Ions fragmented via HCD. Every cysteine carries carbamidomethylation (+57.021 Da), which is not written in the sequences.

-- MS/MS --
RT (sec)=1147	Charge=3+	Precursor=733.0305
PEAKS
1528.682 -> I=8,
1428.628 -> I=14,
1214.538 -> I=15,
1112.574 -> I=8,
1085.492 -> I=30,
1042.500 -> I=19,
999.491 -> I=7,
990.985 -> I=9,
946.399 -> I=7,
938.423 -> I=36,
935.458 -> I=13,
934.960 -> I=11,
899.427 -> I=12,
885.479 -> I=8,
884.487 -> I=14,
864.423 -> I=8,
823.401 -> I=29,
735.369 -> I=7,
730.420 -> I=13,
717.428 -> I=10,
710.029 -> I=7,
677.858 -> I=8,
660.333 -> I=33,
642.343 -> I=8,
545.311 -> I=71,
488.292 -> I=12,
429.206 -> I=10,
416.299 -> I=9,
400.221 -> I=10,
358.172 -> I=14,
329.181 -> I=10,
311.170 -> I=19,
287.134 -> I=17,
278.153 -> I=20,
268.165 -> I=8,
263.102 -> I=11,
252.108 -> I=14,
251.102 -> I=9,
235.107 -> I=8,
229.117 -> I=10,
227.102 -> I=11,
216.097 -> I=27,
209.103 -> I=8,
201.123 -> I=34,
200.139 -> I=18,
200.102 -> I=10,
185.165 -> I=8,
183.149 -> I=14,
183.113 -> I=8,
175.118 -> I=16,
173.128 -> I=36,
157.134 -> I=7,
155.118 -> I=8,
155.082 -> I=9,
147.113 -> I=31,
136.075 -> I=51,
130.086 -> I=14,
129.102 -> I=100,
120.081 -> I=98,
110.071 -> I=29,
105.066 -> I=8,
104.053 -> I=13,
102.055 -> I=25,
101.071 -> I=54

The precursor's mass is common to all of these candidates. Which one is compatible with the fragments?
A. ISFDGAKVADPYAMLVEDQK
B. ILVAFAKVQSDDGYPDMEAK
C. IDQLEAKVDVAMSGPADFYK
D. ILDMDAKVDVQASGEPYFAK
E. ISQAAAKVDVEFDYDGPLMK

E
Matched fragment ions of the b and y series: 3 for A, 2 for B, 4 for C, 3 for D and 18 for E.

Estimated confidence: confident, 99%
Annotated peaks: 101.07 (imm(Q)), 102.06 (imm(E)), 104.05 (imm(M)), 120.08 (imm(F)), 129.10 (y1-H2O), 130.09 (y1-NH3), 136.08 (imm(Y)), 147.11 (y1), 155.08 (internal GP), 173.13 (a2), 183.11 (b2-H2O), 200.10 (internal QA), 200.14 (internal AK), 201.12 (b2), 216.10 (internal SQ), 229.12 (internal VE), 235.11 (internal FD-CO), 263.10 (internal FD), 268.17 (internal GPL), 278.15 (y2), 287.13 (internal SQA), 311.17 (b3-H2O), 329.18 (b3), 358.17 (internal SQAA), 400.22 (b4), 488.29 (y4), 545.31 (y5), 660.33 (y6), 823.40 (y7), 884.49 (b9), 899.43 (y16++), 934.96 (y17++), 935.46 (y17++ iso1), 938.42 (y8), 1042.50 (y19++), 1085.49 (y9), 1112.57 (b11), 1214.54 (y10), 1428.63 (y12)